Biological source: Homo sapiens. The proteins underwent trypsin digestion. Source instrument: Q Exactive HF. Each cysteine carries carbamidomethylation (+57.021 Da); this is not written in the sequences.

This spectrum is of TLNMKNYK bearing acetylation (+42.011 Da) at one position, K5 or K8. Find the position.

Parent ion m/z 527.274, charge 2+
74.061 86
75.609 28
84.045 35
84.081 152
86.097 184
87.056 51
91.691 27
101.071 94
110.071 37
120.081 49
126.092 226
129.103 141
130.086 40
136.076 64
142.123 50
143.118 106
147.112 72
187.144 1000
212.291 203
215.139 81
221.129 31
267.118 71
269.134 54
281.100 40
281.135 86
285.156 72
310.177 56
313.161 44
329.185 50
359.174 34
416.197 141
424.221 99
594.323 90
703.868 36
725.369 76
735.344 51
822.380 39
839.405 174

On the basis of y1 at 147.112, y2 at 310.177 and y3 at 424.221, the site that fits is K5, not K8. The modification is assigned to K5: TLNMK[Acetyl]NYK.

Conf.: very high
Identified fragments: 74.061 [a1], 84.081 [imm(K-NH3)], 86.097 [imm(L/I)], 87.056 [imm(N)], 126.092 [imm(K(ac)-NH3)], 129.103 [y1-H2O], 130.086 [y1-NH3], 136.076 [imm(Y)], 143.118 [imm(K(ac))], 147.112 [y1], 187.144 [a2], 215.139 [b2], 285.156 [int(K[Acetyl]N)], 310.177 [y2], 329.185 [b3], 359.174 [int(LNM)], 416.197 [int(NMK[Acetyl])], 424.221 [y3], 594.323 [y4], 725.369 [y5], 822.380 [y6-NH3], 839.405 [y6]